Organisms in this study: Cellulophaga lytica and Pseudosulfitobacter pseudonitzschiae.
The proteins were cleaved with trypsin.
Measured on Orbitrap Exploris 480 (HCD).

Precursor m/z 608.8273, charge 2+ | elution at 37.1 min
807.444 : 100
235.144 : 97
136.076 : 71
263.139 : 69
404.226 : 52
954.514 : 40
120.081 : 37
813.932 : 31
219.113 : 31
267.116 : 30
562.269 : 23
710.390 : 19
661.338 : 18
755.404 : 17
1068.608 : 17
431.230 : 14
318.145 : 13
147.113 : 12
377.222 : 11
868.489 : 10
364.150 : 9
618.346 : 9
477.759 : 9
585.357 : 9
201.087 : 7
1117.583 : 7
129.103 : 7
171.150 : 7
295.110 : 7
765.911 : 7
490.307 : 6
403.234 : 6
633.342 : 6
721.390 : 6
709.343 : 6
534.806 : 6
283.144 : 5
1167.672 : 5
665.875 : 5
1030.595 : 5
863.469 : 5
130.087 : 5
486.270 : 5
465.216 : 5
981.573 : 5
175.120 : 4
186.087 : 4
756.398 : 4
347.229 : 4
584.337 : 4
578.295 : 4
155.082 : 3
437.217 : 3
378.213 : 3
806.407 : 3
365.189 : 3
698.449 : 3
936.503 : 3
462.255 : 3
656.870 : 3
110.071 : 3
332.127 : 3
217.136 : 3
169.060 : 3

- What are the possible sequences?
  VYFPGYIMVK 0.99

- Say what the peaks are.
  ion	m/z
y7	807.44
a2	235.14
Y immonium	136.08
b2	263.14
y7^2+	404.23
y8	954.51
F immonium	120.08
PGYIM internal	562.27
y6	710.39
PGYIMV internal	661.34
PGYI internal	431.23
PGY internal	318.15
y1	147.11
y3	377.22
y8^2+	477.76
y9	1117.58
y1-18	129.10
y4	490.31
y1-17	130.09
YFPG internal	465.22
PG internal	155.08
Apparently also in the isolation window: YMAEYVSLIHGVDSLK (3+), giving b2 295.11, y3 347.23, y4 462.26, y6 618.35, y7 755.40, y8 868.49, y9 981.57, y10 1068.61, y11 1167.67